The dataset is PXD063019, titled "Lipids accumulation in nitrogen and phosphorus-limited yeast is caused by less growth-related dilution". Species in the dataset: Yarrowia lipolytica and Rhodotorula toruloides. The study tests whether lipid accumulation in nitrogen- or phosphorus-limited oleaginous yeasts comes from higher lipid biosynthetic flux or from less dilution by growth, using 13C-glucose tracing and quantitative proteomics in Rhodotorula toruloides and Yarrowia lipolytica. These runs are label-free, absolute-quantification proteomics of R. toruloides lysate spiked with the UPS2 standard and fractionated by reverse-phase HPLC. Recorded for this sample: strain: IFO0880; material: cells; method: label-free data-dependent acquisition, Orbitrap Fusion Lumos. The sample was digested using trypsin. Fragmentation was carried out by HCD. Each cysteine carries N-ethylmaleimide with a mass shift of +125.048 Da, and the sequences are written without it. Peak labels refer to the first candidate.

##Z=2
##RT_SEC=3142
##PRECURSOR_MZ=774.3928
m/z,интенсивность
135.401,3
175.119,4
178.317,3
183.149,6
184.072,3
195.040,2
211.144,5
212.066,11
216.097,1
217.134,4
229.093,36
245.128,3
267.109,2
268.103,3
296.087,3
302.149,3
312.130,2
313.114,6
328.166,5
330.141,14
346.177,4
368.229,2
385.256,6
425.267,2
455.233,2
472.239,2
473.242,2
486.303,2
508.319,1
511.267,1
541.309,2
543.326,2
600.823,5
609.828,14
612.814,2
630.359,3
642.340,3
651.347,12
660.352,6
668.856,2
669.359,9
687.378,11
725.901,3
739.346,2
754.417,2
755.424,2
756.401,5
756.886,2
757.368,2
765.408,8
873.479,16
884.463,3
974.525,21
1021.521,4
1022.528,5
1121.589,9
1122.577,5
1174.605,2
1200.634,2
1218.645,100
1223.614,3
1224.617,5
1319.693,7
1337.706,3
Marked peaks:
y1	175.119
y3	385.256
y4	486.303
y5	543.326
y6	630.359
y7	687.378
y9	873.479
y10	974.525
y11	1121.589
y12	1218.645
y12^2+	609.828
y13	1319.693
y13^2+	660.352
b2	229.093
b3	330.141
y3-17	368.229
y8-18	756.401
y12-18	1200.634
y12-18^2+	600.823
y13-18^2+	651.347
b2-17	212.066
b3-18	312.130
b3-17	313.114
a3	302.149
internal PL-28	183.149
internal PL	211.144
internal NT	216.097
internal PF-28	217.134
internal PF	245.128
internal TPF-18	328.166
internal TPF	346.177
Call: NNTPFTVSGSGTPLR [high]
Modifications: none
Chemical formula: C66H106N20O23
Calculated mass: 1546.7740 Da
Backbone bonds with an ion: 11 of 14
Protein match: GDP-L-fucose synthase (FGENESH: predicted gene_10.264, A0A0K3CQT2)
Residues: 206-220
Observed mass: 1546.771 Da
Residues whose order the peaks leave open: V7-S8, P13-L14